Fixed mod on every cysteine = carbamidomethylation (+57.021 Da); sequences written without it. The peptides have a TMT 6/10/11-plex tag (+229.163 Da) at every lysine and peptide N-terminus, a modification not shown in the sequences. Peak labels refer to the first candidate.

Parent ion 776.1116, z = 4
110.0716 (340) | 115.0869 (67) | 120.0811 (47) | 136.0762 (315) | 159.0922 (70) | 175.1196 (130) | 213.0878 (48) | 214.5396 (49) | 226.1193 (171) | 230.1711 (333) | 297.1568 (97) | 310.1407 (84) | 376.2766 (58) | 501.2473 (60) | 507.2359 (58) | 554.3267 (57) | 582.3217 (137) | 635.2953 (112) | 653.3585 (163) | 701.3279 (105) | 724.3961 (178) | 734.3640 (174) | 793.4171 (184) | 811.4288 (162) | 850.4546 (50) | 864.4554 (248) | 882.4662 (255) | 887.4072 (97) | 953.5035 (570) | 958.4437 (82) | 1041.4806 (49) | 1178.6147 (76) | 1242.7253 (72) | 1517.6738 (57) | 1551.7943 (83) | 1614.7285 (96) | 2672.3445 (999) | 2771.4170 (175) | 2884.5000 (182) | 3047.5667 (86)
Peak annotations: b8 (953.50) | immonium H (110.07) | cleaved tag (230.17) | immonium Y (136.08) | b7 (882.47) | b7-H2O (864.46) | b6-H2O (793.42) | b5 (724.40) | int PQ (226.12) | b4 (653.36) | b6 (811.43) | b3 (582.32) | y1 (175.12) | y5 (701.33) | int APQ (297.16) | y6 (887.41) | y13-CH4SO (1614.73) | int PPD (310.14) | y7 (958.44) | b10 (1178.61) | immonium W (159.09) | y3 (501.25) | a3 (554.33) | y12-CH4SO (1517.67) | y8-CH4SO (1041.48) | int PD (213.09)
Suggested sequence: QSHAASAAPQASSPPDYTM[Oxidation]AWAEYYR
Reliability: 90%
Mass error: -0.5 ppm | Share of listed intensity explained: 65% | Species: Homo sapiens | Observed mass: 3100.417 Da | Order taken from the database: Q1-H3, P9-Q10, A11-M19, A22-E23

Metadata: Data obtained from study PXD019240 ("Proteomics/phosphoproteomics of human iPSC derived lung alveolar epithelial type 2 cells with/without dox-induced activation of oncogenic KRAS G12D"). The sample was prepared from Homo sapiens. Sample details: strain: iPSC line with NKX2-1 GFP and SFTPC tdTomato reporters; material: iPSC-derived alveolar epithelial type 2 cells; genotype: doxycycline-inducible KRAS G12D in AAVS1; extract: whole proteome; tmt mix: doxycycline vs vehicle. Peptides were produced with trypsin as the protease. Note that the instrument was Q Exactive HF-X. Fragment m/z values are singly charged equivalents where a charge could be assigned, and as recorded otherwise.